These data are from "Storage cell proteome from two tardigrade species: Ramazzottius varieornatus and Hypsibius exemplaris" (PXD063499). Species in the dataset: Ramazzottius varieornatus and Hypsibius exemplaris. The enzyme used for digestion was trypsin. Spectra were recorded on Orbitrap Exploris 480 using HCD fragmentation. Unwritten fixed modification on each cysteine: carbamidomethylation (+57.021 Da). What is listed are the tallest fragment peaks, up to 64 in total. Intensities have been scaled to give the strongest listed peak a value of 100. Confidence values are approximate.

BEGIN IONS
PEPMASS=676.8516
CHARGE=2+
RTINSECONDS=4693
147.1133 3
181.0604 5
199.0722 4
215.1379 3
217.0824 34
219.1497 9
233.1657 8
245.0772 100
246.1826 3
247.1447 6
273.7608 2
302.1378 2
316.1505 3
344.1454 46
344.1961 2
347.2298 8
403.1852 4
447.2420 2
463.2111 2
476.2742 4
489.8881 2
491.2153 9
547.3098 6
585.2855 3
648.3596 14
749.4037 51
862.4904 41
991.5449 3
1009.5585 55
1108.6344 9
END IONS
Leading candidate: DEVFITTAETVK
Estimated probability: 99%
Mods: none
Molecular formula: C60H97N13O22
Theoretical neutral mass: 1351.6871 Da
Mass error: +1.1 ppm
Bond coverage: 10 of 11
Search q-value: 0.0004
Protein: Nesprin-1 (BV898_01949, A0A1W0XA64)
Peak identities:
b2	245.0772
y9	1009.5585
y7	749.4037
b3	344.1454
y8	862.4904
a2	217.0824
y6	648.3596
internal VF-CO	219.1497
y10	1108.6344
b4	491.2153
y3	347.2298
y5	547.3098
internal VF	247.1447
y4	476.2742
internal TTAE	403.1852
a3	316.1505
y1	147.1133
y2	246.1826
y9-H2O	991.5449
internal IT	215.1379
internal TAE	302.1378